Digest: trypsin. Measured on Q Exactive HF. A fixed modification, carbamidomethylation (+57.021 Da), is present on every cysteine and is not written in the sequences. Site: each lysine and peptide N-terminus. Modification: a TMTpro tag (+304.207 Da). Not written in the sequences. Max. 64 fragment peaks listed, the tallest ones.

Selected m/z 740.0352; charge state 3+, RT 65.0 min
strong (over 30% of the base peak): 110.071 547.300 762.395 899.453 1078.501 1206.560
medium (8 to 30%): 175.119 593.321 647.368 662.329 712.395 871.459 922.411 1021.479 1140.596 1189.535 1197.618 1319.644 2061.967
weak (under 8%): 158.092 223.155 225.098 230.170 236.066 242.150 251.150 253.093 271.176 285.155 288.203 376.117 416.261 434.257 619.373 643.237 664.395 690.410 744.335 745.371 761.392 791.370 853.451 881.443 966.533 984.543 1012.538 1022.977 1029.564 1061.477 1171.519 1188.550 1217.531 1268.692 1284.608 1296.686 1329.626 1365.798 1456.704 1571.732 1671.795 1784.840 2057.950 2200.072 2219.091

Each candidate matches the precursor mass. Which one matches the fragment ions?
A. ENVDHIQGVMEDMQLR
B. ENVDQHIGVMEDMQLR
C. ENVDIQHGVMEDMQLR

A - ENVDHIQGVMEDMQLR.

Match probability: 0.99
Peak annotations:
175.119	y1
288.203	y2
416.261	y3
547.300	y4
662.329	y5
791.370	y6
922.411	y7
1021.479	y8
1078.501	y9
1206.560	y10
1319.644	y11
1456.704	y12
1571.732	y13
1784.840	y15
434.257	b1
647.368	b3
762.395	b4
899.453	b5
1012.538	b6
1140.596	b7
1197.618	b8
1296.686	b9
1671.795	b12
158.092	y1-NH3
271.176	y2-NH3
1061.477	y9-NH3
1188.550	y10-H2O
1189.535	y10-NH3
745.371	b4-NH3
881.443	b5-H2O
619.373	a3
871.459	a5
984.543	a6
1268.692	a9
223.155	internal HI-CO
225.098	internal DH-CO
242.150	internal IQ
251.150	internal HI
253.093	internal DH
285.155	internal QGV
376.117	internal MED
110.071	imm H